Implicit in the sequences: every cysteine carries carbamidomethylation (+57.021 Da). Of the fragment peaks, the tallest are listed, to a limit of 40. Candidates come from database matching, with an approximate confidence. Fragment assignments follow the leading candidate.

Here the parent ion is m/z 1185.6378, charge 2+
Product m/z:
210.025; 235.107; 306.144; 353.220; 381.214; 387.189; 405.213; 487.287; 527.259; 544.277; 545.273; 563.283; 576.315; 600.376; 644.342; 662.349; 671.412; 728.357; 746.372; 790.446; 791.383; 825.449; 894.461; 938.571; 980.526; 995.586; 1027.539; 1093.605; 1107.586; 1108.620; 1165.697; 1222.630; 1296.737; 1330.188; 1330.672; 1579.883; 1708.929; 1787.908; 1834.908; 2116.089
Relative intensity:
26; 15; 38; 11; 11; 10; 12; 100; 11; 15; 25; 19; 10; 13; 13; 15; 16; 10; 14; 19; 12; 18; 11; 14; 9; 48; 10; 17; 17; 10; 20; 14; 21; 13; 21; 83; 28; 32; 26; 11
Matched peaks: 487.287 y5, 600.376 y6 +I, 671.412 y7 +A, 938.571 y10 +PAV, 995.586 y11 +G, 1165.697 y13 +GI, 1296.737 y14 +M, 1579.883 y17 +PSV, 790.446 y17++, 1708.929 y18 +E, 235.107 b2 +SF, 306.144 b3 +A, 405.213 b4 +V, 563.283 b6 +TG, 662.349 b7 +V, 791.383 b8 +E, 545.273 b6-H2O, 644.342 b7-H2O, 353.220 int. AIPA, 387.189 int. TGVE
Peptide: SFAVTGVEPSVMGIGPAVAIPAATK
Confidence: 0.99
Formula: C107H176N26O32S
Share of listed intensity explained: 63%
Bond coverage: 13 of 24
Neutral mass: 2369.261 Da

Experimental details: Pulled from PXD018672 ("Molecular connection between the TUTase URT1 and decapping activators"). The sample was sourced from Arabidopsis thaliana. Cleaved with trypsin.